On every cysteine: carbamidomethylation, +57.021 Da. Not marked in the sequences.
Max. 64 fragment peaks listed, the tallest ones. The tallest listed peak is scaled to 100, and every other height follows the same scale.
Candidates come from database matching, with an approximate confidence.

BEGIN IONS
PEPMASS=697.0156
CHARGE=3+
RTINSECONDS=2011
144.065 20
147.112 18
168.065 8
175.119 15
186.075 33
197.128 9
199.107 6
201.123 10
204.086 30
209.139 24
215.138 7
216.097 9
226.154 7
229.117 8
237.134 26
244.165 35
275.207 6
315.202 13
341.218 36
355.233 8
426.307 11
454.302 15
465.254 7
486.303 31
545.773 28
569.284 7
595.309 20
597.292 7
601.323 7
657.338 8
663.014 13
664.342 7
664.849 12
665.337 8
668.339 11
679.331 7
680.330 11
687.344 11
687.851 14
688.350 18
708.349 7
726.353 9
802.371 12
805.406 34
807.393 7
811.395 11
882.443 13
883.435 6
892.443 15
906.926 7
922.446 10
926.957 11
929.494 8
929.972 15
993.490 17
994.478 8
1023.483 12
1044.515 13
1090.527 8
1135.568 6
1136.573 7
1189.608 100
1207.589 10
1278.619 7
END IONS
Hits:
#1 HVANFEIAYDAEKDPNKK	firm, 99%
Mods: none
Elemental formula: C93H141N25O30
Calculated mass: 2088.0276 Da
Mass error: -1.3 ppm
Share of listed intensity explained: 27%
Protein match: Apolipophorins (100120378, A0A7M7G5E8)
Residues: 1477-1494
Observed mass: 2088.025 Da
Residues whose order the peaks leave open: H1-V2, A3-F5, E6-I7, A11-K13, P15-N16
Interpreted peaks:
m/z 147.112: y1
m/z 209.139: a2
m/z 237.134: b2
m/z 275.207: y2
m/z 465.254: y8(2+)
m/z 486.303: y4
m/z 569.284: b5
m/z 601.323: y5
m/z 687.344: y12-18(2+)
m/z 687.851: y12-17(2+)
m/z 688.350: y12-17(2+)+i
m/z 802.371: b14(2+)
m/z 811.395: b7
m/z 882.443: b8
m/z 926.957: y16(2+)
m/z 929.494: y8
m/z 1044.515: y9
m/z 1207.589: y10
m/z 1278.619: y11

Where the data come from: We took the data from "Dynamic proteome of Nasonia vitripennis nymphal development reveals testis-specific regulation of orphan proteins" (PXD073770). The sample was obtained from Nasonia vitripennis. Cleavage enzyme: trypsin. MS instrument: Q Exactive HF.